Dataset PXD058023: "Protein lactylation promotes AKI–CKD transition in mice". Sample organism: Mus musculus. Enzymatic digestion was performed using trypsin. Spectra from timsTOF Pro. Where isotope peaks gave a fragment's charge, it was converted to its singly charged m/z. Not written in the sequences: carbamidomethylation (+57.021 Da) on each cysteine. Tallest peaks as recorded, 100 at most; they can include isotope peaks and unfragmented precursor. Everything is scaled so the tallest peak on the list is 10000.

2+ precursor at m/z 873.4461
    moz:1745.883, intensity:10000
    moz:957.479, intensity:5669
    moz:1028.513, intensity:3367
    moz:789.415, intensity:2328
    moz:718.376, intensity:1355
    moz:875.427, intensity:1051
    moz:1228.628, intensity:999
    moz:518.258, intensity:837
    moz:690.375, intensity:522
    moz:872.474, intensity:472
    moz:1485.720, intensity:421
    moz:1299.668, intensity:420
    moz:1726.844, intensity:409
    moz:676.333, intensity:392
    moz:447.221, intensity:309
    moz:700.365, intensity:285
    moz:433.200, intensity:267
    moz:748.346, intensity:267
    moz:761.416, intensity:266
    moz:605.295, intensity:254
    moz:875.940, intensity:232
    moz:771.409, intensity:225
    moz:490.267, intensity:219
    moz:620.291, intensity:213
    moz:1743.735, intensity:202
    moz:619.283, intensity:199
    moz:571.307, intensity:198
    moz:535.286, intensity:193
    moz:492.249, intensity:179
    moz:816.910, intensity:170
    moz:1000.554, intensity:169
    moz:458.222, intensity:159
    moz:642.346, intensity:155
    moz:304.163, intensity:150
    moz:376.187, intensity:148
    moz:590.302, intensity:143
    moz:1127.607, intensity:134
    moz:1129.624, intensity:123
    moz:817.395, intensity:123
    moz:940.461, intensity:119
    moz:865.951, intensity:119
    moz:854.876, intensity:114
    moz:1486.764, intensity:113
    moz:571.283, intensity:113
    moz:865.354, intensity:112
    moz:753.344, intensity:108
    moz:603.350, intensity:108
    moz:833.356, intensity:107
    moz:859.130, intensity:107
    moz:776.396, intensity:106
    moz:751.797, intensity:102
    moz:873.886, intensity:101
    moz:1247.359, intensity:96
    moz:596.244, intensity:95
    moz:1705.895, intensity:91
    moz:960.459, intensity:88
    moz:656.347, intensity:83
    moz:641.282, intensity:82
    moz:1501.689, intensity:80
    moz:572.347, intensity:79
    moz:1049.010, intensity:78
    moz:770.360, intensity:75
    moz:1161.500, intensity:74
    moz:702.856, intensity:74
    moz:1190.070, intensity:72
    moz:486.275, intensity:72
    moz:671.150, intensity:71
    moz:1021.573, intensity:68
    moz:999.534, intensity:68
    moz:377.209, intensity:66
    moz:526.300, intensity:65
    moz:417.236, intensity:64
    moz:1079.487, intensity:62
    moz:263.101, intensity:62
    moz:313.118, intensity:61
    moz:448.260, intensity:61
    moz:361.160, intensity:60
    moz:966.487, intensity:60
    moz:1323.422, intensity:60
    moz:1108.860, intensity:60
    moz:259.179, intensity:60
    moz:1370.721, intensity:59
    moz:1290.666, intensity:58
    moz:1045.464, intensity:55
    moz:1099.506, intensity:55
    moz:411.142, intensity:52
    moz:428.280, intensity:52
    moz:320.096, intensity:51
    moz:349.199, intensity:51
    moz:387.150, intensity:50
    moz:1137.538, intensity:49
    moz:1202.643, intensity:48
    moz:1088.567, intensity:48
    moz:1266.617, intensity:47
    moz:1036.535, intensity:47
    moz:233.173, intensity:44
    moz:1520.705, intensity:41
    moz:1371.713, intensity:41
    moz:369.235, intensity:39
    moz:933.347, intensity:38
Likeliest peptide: IFDAAK(lac)APIQWEER (fairly confident, 90%)
Modified residues: lactylation on K6; Calculated mass: 1744.8784 Da; Matched intensity: 75%; Protein match: Isocitrate dehydrogenase [NAD] subunit alpha, mitochondrial (Idh3a, Q9D6R2); Observed mass: 1744.878 Da; Order not fixed by the main ion series: P8-Q10, E13-R14
Peak labels: 304.163 -> y2 | 433.200 -> y3 | 619.283 -> y4 | 957.479 -> y7 | 1028.513 -> y8 | 1228.628 -> y9 | 1299.668 -> y10 | 1370.721 -> y11 | 1485.720 -> y12 | 816.910 -> y13(2+) | 376.187 -> b3 | 447.221 -> b4 | 518.258 -> b5 | 718.376 -> b6 | 789.415 -> b7 | 1127.607 -> b10 | 940.461 -> y7-17 | 700.365 -> b6-18 | 771.409 -> b7-18 | 490.267 -> a5 | 761.416 -> a7 | 1745.883 -> prec | 263.101 -> internal FD | 458.222 -> internal DAAK(lac) | 1371.713 -> y11 isotope